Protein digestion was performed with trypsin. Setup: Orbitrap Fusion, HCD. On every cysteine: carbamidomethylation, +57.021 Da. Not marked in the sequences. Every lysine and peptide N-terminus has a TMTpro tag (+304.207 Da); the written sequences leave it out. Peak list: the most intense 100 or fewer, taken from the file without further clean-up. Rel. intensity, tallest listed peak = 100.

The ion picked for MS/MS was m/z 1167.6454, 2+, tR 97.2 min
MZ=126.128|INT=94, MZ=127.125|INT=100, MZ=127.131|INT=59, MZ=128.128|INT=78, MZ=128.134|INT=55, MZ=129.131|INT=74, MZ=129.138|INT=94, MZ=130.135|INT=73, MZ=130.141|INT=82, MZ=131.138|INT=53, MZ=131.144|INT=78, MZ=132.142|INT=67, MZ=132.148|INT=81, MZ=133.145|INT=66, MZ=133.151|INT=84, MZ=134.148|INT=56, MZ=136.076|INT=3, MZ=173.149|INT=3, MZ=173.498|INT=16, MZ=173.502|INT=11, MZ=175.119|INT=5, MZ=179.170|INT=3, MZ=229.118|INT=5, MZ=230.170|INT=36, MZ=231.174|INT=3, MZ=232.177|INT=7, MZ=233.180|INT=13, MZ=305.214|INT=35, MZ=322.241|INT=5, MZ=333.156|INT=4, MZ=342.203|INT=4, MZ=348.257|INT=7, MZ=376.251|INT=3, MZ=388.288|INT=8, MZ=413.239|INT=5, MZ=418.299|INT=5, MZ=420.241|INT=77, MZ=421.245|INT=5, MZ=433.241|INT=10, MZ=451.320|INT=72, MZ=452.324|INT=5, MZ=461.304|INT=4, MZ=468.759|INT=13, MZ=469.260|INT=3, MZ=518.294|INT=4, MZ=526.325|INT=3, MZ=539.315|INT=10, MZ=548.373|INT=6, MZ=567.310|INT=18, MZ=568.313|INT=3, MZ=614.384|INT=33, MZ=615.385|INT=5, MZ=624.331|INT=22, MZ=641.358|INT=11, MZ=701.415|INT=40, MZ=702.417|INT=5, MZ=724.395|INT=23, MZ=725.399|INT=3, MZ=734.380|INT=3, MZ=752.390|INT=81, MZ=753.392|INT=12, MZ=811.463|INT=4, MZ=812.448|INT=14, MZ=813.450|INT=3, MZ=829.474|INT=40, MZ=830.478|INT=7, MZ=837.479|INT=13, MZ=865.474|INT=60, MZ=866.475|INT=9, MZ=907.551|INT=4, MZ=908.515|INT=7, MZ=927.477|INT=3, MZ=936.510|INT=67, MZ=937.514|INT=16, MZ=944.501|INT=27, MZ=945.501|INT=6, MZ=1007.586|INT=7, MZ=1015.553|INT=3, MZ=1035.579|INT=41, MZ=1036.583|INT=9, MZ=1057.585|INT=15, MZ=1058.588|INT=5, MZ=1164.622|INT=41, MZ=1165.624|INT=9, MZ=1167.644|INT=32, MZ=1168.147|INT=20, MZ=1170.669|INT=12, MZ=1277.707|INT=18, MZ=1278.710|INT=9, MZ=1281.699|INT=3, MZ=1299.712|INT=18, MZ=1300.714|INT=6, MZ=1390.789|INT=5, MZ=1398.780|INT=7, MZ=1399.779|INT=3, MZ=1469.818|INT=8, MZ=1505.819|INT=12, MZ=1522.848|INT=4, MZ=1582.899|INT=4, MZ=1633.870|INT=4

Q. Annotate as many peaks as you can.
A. 451.320 is y1 +K, 614.384 is y2 +Y, 701.415 is y3 +S, 829.474 is y4 +Q, 944.501 is y5 +D, 1057.585 is y6 +L, 1170.669 is y7 +L, 1299.712 is y8 +E, 1398.780 is y9 +V, 1469.818 is y10 +A, 1582.899 is y11 +L, 420.241 is b1 +D, 567.310 is b2 +F, 624.331 is b3 +G, 752.390 is b4 +Q, 865.474 is b5 +L, 936.510 is b6 +A, 1035.579 is b7 +V, 1164.622 is b8 +E, 1277.707 is b9 +L, 1390.789 is b10 +L, 1505.819 is b11 +D, 1633.870 is b12 +Q, 811.463 is y4-H2O, 812.448 is y4-NH3, 927.477 is y5-NH3, 1281.699 is y8-H2O, 641.358 is y8-H2O++, 734.380 is b4-H2O, 539.315 is a2, 724.395 is a4, 837.479 is a5, 908.515 is a6, 1007.586 is a7, 1167.644 is precursor++, 229.118 is int(VE), 333.156 is int(FGQ), 342.203 is int(VEL), 413.239 is int(LAVE), 136.076 is imm. Y, 305.214 is whole tag, 126.128 is reporter, 127.125 is reporter, 127.131 is reporter, 128.128 is reporter, 128.134 is reporter, 129.131 is reporter, 129.138 is reporter, 130.135 is reporter, 130.141 is reporter, 131.138 is reporter, 131.144 is reporter, 132.142 is reporter, 132.148 is reporter, 133.145 is reporter, 133.151 is reporter, 134.148 is reporter, 421.245 is b1 iso1, 452.324 is y1 iso1, 568.313 is b2 iso1, 615.385 is y2 iso1, 702.417 is y3 iso1, 725.399 is a4 iso1, 753.392 is b4 iso1, 813.450 is y4-NH3 iso1, 830.478 is y4 iso1, 866.475 is b5 iso1, 937.514 is b6 iso1, 945.501 is y5 iso1, 1036.583 is b7 iso1, 1058.588 is y6 iso1, 1165.624 is b8 iso1, 1168.147 is precursor++ iso1, 1278.710 is b9 iso1, 1300.714 is y8 iso1, 1399.779 is y9 iso1

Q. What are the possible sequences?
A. DFGQLAVELLDQSYK (confident, 99%)

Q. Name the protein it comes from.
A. Transient receptor potential cation channel subfamily M member 1 (Trpm1, Q2WEA5), residues 722 to 736; it is shared, with other genes numbering 3.

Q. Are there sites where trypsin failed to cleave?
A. No, none.

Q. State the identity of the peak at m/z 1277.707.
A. m/z 1277.707, ion b9, the first 9 residues (DFGQLAVEL), charge 1+.